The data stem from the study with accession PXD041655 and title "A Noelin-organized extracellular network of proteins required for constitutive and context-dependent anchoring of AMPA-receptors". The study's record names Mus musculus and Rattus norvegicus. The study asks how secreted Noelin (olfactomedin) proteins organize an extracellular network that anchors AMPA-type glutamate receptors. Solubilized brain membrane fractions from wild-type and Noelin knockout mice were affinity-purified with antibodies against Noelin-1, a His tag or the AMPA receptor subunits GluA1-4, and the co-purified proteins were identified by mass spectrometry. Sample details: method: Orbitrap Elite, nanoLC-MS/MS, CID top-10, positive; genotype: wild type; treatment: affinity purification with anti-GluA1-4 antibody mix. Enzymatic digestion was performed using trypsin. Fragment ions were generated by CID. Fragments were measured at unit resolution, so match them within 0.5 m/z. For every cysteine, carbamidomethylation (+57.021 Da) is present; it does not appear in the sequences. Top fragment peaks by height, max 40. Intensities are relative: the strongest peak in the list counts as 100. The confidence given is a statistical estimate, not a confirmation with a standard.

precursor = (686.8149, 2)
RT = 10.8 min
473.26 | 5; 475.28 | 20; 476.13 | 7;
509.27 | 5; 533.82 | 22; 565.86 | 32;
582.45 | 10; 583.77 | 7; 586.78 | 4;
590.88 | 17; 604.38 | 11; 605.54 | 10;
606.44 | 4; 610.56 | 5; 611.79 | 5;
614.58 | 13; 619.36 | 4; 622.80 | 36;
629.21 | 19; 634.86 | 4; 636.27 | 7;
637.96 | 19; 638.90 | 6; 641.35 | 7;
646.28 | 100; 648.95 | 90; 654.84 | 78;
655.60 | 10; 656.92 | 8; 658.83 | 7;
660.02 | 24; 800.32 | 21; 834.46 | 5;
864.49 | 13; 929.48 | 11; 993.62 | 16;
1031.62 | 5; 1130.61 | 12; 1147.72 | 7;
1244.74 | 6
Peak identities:
y4: 475.28
y5 +E: 604.38
y7 +M[Oxidation]L: 864.49
y8 +E: 993.62
y9 +H: 1130.61
y9(2+): 565.86
y10 +N: 1244.74
y10(2+): 622.80
b4: 509.27
y4 M+1: 476.13
Proposed peptide: KNHEM[Oxidation]LEGNER
Match confidence: 99%
Modified residues: oxidation on M5
Share of listed intensity explained: 23%
Cleavages seen: 6 of 10
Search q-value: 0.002